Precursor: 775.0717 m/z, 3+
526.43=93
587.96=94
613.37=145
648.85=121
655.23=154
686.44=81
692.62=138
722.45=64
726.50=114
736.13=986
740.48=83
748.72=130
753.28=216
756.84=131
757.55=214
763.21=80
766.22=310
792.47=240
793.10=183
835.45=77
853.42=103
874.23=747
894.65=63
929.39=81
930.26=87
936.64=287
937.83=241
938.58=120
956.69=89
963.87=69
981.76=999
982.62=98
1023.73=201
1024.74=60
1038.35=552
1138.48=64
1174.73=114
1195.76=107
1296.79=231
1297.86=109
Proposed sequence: TFLSQYLPAQPGDMITLDGKK
Estimated confidence: 90%
Calculated monoisotopic mass: 2322.1930 Da | Backbone bonds with an ion: 6 of 20 | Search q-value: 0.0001 | From protein: tRNA-specific 2-thiouridylase MnmA (mnmA, A6QHG3) | Taxon: Staphylococcus aureus | Order taken from the database: T1-F2, S4-Q5, P8-Q10, P11-K21
What each peak is:
587.96	y11^2
692.62	y19^3
722.45	b6-18
736.13	y14^2
740.48	b6
766.22	b14-18^2
792.47	y15^2
835.45	b7-18
853.42	b7
874.23	y16^2
981.76	y18^2
1038.35	y19^2
1174.73	y11

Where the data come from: The sample was prepared from Staphylococcus aureus subsp. aureus str. Newman. Digestion was done with trypsin. Fragmentation | CID. The fragment scans are low resolution (about ±0.5 m/z).